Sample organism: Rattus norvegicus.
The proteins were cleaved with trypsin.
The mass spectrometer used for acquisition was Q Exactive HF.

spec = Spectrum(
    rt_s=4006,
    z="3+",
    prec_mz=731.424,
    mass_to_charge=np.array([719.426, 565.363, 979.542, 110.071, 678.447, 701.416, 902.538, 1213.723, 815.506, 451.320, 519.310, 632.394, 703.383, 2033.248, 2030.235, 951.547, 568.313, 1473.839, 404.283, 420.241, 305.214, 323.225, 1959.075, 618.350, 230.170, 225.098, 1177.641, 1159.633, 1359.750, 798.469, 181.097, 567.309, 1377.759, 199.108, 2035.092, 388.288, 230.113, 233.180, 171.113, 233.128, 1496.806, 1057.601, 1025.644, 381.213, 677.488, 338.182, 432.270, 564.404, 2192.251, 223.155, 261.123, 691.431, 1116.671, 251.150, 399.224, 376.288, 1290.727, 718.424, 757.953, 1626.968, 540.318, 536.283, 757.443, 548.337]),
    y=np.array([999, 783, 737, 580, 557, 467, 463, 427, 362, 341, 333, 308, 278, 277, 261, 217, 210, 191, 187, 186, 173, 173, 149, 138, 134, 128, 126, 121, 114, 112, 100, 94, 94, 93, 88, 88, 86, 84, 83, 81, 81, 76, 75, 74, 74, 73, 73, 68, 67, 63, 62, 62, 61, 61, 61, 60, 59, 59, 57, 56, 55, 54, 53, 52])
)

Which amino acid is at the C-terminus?
Lysine (K)

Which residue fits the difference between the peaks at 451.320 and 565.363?
A difference of 114.043 is observed; it matches asparagine (N), residue mass 114.043.

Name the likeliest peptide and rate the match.
[TMTpro]-VDLSPYPTISHINK[TMTpro]
Est. probability: 0.99

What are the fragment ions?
{"y1+": 451.320, "y2+": 565.363, "y3+": 678.447, "y4+": 815.506, "y5+": 902.538, "y7+": 1116.671, "y8+": 1213.723, "y10+": 1473.839, "b1+": 404.283, "b2+": 519.310, "b3+": 632.394, "b4+": 719.426, "b6+": 979.542, "b8+": 1177.641, "b9+": 1290.727, "b10+": 1377.759, "y2-NH3+": 548.337, "b4-H2O+": 701.416, "b5-H2O+": 798.469, "b8-H2O+": 1159.633, "b10-H2O+": 1359.750, "b11-H2O+": 1496.806, "a1+": 376.288, "a4+": 691.431, "a6+": 951.547, "prec+": 2192.251, "internal PT-CO": 171.113, "internal PT-H2O": 181.097, "internal PT": 199.108, "internal HI-CO": 223.155, "internal SH": 225.098, "internal PY-CO": 233.128, "internal HI": 251.150, "internal PY": 261.123, "internal ISH": 338.182, "internal PTIS": 399.224, "internal PTISH": 536.283, "imm(H)": 110.071, "whole tag": 305.214}

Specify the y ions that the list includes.
y1, y2, y3, y4, y5, y7, y8 and y10.

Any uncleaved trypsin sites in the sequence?
Missed cleavages: none.

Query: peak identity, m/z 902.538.
The ion y5+ accounts for m/z 902.538: the last 5 residues (SHINK), charge 1+.

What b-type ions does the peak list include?
b1, b2, b3, b4, b6, b8, b9 and b10.